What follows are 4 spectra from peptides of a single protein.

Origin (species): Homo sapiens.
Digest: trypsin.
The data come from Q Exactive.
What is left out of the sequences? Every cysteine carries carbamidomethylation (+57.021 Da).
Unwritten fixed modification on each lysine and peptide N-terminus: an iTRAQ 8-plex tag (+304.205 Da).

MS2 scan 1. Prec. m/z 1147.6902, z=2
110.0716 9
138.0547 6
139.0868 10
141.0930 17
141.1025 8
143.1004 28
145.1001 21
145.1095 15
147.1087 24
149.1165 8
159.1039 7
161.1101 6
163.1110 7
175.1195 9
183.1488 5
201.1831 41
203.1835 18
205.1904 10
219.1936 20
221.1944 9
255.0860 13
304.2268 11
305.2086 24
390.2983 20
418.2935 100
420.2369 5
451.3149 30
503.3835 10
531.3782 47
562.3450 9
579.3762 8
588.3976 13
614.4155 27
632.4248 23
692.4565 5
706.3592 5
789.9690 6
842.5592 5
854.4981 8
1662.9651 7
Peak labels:
y1	451.3149
y2	579.3762
y3	692.4565
b1	418.2935
b2	531.3782
b3	632.4248
b5	842.5592
y2-NH3	562.3450
b3-H2O	614.4155
a1	390.2983
a2	503.3835
tag ion	305.2086
Call: LLTPITTLTSEQIQK - 99%

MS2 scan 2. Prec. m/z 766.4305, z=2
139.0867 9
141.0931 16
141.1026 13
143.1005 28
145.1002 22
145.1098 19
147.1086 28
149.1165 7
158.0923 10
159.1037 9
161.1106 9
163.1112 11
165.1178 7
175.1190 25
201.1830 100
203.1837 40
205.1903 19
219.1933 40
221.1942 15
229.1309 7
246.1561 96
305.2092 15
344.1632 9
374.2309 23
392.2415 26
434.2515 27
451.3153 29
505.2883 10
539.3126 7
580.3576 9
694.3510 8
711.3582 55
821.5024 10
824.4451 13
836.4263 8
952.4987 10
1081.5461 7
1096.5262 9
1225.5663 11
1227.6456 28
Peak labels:
y1	451.3153
y2	580.3576
y4	821.5024
b1	392.2415
b2	539.3126
b4	711.3582
b5	824.4451
b6	952.4987
b7	1081.5461
tag ion	305.2092
Call: SFGDLQEK - 99%

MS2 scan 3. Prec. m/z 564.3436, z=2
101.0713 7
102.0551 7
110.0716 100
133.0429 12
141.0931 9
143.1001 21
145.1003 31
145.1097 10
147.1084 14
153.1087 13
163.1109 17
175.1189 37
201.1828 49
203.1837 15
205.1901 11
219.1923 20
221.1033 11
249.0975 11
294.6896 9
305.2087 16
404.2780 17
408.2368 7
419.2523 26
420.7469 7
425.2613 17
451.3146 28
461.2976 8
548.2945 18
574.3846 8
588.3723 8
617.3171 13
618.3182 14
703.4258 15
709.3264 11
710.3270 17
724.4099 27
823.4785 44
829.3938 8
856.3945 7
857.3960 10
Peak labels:
y1	175.1189
y3	425.2613
y6	724.4099
b1	404.2780
b2	461.2976
b3	574.3846
b4	703.4258
b5++	420.7469
y3-NH3	408.2368
imm. E	102.0551
imm. H	110.0716
Call: VGLEHLR - 99%

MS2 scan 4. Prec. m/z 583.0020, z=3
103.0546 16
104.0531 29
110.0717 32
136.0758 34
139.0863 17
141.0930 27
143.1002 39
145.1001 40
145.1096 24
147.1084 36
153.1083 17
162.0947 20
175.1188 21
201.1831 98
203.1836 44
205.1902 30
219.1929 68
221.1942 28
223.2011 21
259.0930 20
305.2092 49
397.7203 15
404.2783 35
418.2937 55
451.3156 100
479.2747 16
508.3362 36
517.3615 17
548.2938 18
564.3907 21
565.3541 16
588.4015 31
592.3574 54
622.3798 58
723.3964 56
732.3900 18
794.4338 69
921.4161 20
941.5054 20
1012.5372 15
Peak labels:
y1	451.3156
y2	565.3541
y3	622.3798
b2	479.2747
b3	592.3574
b4	723.3964
b5	794.4338
b6	941.5054
b7	1012.5372
imm. M	104.0531
tag ion	305.2092
Call: SSIMAFAIGNK - 99%

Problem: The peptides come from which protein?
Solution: Collagen alpha-3(VI) chain (COL6A3, P12111).